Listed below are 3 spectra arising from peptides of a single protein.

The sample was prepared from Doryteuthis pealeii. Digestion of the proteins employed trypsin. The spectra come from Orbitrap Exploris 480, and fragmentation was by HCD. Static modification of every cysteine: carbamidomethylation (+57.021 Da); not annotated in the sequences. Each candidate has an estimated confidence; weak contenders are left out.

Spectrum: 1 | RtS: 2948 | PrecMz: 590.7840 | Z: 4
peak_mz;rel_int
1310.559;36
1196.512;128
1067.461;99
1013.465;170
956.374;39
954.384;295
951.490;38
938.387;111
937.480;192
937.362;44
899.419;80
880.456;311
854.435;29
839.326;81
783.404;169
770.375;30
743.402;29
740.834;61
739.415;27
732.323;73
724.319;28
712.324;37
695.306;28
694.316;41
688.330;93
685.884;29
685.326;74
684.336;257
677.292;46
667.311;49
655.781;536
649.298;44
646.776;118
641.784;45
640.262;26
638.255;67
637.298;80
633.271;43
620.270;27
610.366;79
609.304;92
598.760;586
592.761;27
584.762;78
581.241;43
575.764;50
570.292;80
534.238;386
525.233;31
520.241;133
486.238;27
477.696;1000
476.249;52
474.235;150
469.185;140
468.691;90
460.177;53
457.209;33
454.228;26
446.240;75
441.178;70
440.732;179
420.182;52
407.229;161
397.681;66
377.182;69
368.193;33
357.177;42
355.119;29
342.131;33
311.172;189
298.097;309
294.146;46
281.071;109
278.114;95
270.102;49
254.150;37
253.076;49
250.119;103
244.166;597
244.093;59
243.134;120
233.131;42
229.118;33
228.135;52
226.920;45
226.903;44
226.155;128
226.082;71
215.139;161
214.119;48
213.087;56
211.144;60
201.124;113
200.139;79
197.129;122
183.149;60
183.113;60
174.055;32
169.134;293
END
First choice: CHGERQADIENLGPVNYYPK
Certainty: 99%
Fragment matches: 169.134 [internal PV-CO]; 197.129 [internal PV]; 200.139 [internal NL-CO]; 201.124 [internal DI-CO]; 214.119 [internal VN]; 215.139 [internal IE-CO]; 226.082 [internal EN-H2O]; 226.155 [y2-H2O]; 228.135 [internal NL]; 229.118 [internal DI]; 243.134 [internal IE]; 244.093 [internal EN]; 244.166 [y2]; 250.119 [internal NY-CO]; 254.150 [internal GPV]; 270.102 [a2]; 278.114 [internal NY]; 298.097 [b2]; 311.172 [internal PVN]; 355.119 [b3]; 357.177 [internal IEN]; 368.193 [internal GPVN]; 377.182 [internal VNY]; 407.229 [y3]; 420.182 [b7++]; 440.732 [y7++]; 441.178 [internal NYY]; 468.691 [b8-H2O++]; 469.185 [b8-NH3++]; 474.235 [internal PVNY]; 477.696 [b8++]; 525.233 [b9-H2O++]; 534.238 [b9++]; 570.292 [y4]; 598.760 [b10++]; 637.298 [internal PVNYY]; 640.262 [b5]; 646.776 [b11-H2O++]; 655.781 [b11++]; 667.311 [y5-NH3]; 684.336 [y5]; 712.324 [b12++]; 732.323 [b13-NH3++]; 740.834 [b13++]; 783.404 [y6]; 880.456 [y7]; 937.362 [b8-NH3]; 937.480 [y8]; 954.384 [b8]; 1067.461 [b9]; 1196.512 [b10]; 1310.559 [b11]

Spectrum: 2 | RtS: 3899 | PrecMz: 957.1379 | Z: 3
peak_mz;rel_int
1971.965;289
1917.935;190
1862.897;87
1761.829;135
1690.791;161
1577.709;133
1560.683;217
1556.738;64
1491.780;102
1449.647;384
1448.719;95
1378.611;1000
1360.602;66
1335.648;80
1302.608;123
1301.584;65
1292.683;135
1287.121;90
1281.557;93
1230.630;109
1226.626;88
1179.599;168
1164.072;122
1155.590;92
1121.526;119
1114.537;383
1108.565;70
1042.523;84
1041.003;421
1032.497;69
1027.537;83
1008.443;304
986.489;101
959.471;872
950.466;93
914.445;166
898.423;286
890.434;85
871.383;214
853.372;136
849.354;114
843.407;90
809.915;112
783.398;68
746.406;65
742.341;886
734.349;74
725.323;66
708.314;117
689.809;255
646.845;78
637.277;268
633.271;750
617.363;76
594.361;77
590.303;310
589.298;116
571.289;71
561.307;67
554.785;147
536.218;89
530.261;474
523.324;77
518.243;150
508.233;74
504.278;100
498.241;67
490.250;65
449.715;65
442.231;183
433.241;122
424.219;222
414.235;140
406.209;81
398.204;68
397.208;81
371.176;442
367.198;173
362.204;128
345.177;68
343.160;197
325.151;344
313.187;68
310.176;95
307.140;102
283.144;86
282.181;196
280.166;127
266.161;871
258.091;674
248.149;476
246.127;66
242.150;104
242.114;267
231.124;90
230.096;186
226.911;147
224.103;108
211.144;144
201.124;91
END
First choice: HKPCLFDPLALQAPCLHEPDYGYK
Certainty: 90%
Fragment matches: 211.144 [internal PL]; 230.096 [internal PC-CO]; 242.150 [internal LQ]; 248.149 [b2-H2O]; 258.091 [internal PC]; 266.161 [b2]; 282.181 [internal PLA]; 310.176 [y2]; 313.187 [internal ALQ]; 367.198 [y3]; 371.176 [internal PCL]; 397.208 [internal DPLA]; 449.715 [b7++]; 498.241 [b8++]; 508.233 [internal PCLH]; 518.243 [internal PCLF]; 523.324 [internal PLALQ]; 530.261 [y4]; 536.218 [internal CLFD]; 554.785 [b9++]; 590.303 [b10++]; 594.361 [internal PLALQA]; 633.271 [internal PCLFD]; 637.277 [internal PCLHE]; 646.845 [b11++]; 689.809 [y11++]; 725.323 [y12++]; 742.341 [y6]; 783.398 [b6]; 853.372 [y7-H2O]; 871.383 [y7]; 898.423 [b7]; 986.489 [y17++]; 1008.443 [y8]; 1108.565 [b9]; 1121.526 [y9]; 1179.599 [b10]; 1281.557 [y10]; 1292.683 [b11]; 1302.608 [y22++]; 1360.602 [y11-H2O]; 1378.611 [y11]; 1449.647 [y12]; 1491.780 [b13]; 1560.683 [y13-NH3]; 1577.709 [y13]; 1690.791 [y14]; 1761.829 [y15]; 1971.965 [y17]

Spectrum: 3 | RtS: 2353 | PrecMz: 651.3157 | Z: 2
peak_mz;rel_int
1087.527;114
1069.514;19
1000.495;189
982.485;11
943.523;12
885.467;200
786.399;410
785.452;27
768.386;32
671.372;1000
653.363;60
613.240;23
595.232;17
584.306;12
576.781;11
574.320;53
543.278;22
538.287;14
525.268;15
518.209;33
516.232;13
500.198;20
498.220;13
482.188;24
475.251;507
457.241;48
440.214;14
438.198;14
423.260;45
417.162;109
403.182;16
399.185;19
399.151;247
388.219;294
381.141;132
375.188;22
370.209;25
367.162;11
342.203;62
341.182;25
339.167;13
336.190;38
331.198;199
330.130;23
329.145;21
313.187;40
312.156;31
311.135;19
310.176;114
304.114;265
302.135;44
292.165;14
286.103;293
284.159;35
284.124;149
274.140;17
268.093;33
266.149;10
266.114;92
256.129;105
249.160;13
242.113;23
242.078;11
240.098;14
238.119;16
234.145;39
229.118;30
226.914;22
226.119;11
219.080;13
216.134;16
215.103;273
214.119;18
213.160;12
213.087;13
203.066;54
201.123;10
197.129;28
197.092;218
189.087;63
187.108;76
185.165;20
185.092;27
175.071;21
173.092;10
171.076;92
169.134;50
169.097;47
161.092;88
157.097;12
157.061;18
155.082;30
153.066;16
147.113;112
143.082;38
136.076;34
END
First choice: [+42.0106]-ATSDVDPVSGPSK
Certainty: 99%
Fragment matches: 147.113 [y1]; 155.082 [internal GP]; 157.097 [internal PS-CO]; 161.092 [internal TS-CO]; 169.134 [internal PV-CO]; 171.076 [internal TS-H2O]; 175.071 [internal SD-CO]; 185.092 [internal PS]; 187.108 [a2]; 189.087 [internal TS]; 197.092 [b2-H2O]; 197.129 [internal PV]; 203.066 [internal SD]; 213.087 [internal DP]; 215.103 [b2]; 216.134 [y2-H2O]; 234.145 [y2]; 242.113 [internal SGP]; 266.149 [internal PVS-H2O]; 274.140 [a3]; 284.124 [b3-H2O]; 284.159 [internal PVS]; 286.103 [internal TSD-H2O]; 302.135 [b3]; 304.114 [internal TSD]; 312.156 [internal VDP]; 313.187 [y3-H2O]; 329.145 [internal SGPS]; 330.130 [internal DVD]; 331.198 [y3]; 336.190 [y7++]; 341.182 [internal PVSG]; 370.209 [y4-H2O]; 388.219 [y4]; 399.151 [b4-H2O]; 399.185 [internal DPVS]; 403.182 [internal TSDV]; 417.162 [b4]; 457.241 [y5-H2O]; 475.251 [y5]; 498.220 [b5-H2O]; 516.232 [b5]; 525.268 [internal PVSGPS]; 574.320 [y6]; 653.363 [y7-H2O]; 671.372 [y7]; 768.386 [y8-H2O]; 786.399 [y8]; 885.467 [y9]; 982.485 [y10-H2O]; 1000.495 [y10]; 1069.514 [y11-H2O]; 1087.527 [y11]

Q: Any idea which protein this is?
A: Na+/K+ ATPase beta subunit (A4LAB0).

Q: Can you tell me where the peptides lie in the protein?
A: ATSDVDPVSGPSK (2-14), HKPCLFDPLALQAPCLHEPDYGYK (153-176), CHGERQADIENLGPVNYYPK (219-238).

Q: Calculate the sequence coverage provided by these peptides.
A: 57 of 301 residues (19%).